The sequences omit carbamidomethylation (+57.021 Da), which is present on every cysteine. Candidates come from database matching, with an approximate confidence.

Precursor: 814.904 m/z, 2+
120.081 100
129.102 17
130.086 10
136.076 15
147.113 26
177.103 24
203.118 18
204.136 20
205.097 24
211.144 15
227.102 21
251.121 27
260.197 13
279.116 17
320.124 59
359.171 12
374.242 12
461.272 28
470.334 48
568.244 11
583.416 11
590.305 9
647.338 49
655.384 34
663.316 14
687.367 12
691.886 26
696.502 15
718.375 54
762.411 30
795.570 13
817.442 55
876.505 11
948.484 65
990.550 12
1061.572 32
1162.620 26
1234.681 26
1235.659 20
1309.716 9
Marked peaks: 147.113 y1 | 204.136 y2 | 374.242 y4 | 461.272 y5 | 647.338 y7 | 718.375 y8 | 817.442 y9 | 948.484 y10 | 1061.572 y11 | 1162.620 y12 | 205.097 b2 | 320.124 b3 | 568.244 b5 | 129.102 y1-H2O | 130.086 y1-NH3 | 663.316 b6-H2O | 177.103 a2 | 120.081 imm F
Rank 1: GFDFTLMVAGESGLGK
Certainty: confident, 99%
Molecular formula: C73H113N17O23S | Explained intensity: 60% | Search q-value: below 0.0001
Likely also present: FGDPECQVILPLLK, charge 2, m/z 814.95; its peaks: 260.197 y2 | 470.334 y4 | 583.416 y5 | 696.502 y6 | 795.570 y7

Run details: Sample origin: Mus musculus. Sample details: material: brain tryptic digest; dose: 100 ng peptide injected. Proteolytic enzyme: trypsin. Fragment spectra were generated by HCD and measured on Q Exactive.